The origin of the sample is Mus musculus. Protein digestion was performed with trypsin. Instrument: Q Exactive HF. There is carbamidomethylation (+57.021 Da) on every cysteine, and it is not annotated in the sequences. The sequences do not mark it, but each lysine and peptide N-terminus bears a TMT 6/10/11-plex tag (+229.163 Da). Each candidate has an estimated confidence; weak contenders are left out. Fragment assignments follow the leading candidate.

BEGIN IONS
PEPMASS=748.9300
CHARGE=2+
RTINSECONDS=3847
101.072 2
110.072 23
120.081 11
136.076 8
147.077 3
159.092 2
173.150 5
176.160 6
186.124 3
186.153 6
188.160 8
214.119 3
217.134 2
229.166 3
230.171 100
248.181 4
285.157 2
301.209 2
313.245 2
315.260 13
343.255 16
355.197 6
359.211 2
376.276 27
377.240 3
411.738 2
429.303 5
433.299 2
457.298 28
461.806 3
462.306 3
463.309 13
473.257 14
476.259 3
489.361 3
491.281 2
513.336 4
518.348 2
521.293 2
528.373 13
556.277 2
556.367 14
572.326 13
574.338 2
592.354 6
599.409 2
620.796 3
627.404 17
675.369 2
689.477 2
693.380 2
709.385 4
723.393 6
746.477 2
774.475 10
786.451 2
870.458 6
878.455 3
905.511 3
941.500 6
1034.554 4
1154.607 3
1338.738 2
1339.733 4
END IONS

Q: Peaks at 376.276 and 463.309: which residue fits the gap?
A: Subtraction gives 87.033, which matches the residue mass of serine (S) (87.032).

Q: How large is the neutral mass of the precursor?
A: By the relation M = (m/z − 1.00728) × 2, M is 1495.845 Da.

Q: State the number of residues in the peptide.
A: Residues: 9.

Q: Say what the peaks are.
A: y1 at 376.276, y2 at 463.309, y3 at 592.354, y4 at 723.393, y5 at 870.458, y6 at 941.500, y8 at 1154.607, b1 at 343.255, b2 at 457.298, b3 at 556.367, b4 at 627.404, b5 at 774.475, b6 at 905.511, b7 at 1034.554, y3-H2O at 574.338, a1 at 315.260, a2 at 429.303, a3 at 528.373, a4 at 599.409, a5 at 746.477, int(NV-CO) at 186.124, int(NV) at 214.119, int(NVA) at 285.157, Imm-F at 120.081, tag ion at 230.171

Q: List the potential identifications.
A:
1. LNVAFMESK (probable)
Probably mixed in: GADVHLECELQGTPPFQVSWHK/4 at m/z 749.14, with b3 at 473.257, y2 at 513.336, b4 at 572.326, b5 at 709.385, y4 at 786.451